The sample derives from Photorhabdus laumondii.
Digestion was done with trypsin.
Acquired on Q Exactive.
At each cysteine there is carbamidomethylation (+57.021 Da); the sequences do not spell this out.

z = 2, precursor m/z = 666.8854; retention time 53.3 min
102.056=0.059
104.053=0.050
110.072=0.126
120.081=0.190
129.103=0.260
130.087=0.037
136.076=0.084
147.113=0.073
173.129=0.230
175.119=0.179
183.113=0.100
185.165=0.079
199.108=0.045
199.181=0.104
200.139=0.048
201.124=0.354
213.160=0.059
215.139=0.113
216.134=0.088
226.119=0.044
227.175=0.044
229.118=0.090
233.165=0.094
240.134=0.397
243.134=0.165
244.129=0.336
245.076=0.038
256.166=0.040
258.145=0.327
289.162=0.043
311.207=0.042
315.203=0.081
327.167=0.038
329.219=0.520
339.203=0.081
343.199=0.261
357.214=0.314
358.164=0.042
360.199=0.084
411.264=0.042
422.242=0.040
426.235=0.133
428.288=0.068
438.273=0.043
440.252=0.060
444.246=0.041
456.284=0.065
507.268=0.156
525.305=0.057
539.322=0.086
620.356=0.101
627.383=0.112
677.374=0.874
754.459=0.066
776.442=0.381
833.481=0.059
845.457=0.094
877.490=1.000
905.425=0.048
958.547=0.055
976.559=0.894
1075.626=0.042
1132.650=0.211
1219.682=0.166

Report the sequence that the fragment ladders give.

The neutral mass of the precursor (m/z 666.8854, 2+) is 1331.756 Da.

The y ladder begins at 19.018 (water plus a proton) and is read from the C-terminus:
y1 175.119: +156.101 = R
y2 289.162: +114.043 = N
y3 360.199: +71.037 = A
y4 507.268: +147.069 = F
y5 620.356: +113.088 = L/I
y6 677.374: +57.018 = G
y7 776.442: +99.068 = V
y8 877.490: +101.048 = T
y9 976.559: +99.069 = V
y10 1075.626: +99.067 = V
y11 1132.650: +57.024 = G
y12 1219.682: +87.032 = S
Taking the last y ion from MH+ leaves 113.08 = L/I

b series, N-terminal residue first, counted from a proton (1.007):
b2 201.124: +200.117 = a gap that could be L/I + S, or T + V
b3 258.145: +57.021 = G
b4 357.214: +99.069 = V
b5 456.284: +99.070 = V

Answer: the peptide is ISGVVTVGLFANR, with calculated mass 1331.756 Da. The mass differences alone cannot distinguish L from I.

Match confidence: secure, 99%
Fragment ions:
120.081 → Imm-F
173.129 → a2
175.119 → y1
183.113 → b2-H2O
201.124 → b2
226.119 → internal SGV-H2O
240.134 → b3-H2O
244.129 → internal SGV
256.166 → internal GVV
258.145 → b3
289.162 → y2
329.219 → a4
343.199 → internal SGVV
357.214 → b4
360.199 → y3
428.288 → a5
438.273 → b5-H2O
456.284 → b5
507.268 → y4
539.322 → b6-H2O
620.356 → y5
677.374 → y6
776.442 → y7
877.490 → y8
958.547 → y9-H2O
976.559 → y9
1075.626 → y10
1132.650 → y11
1219.682 → y12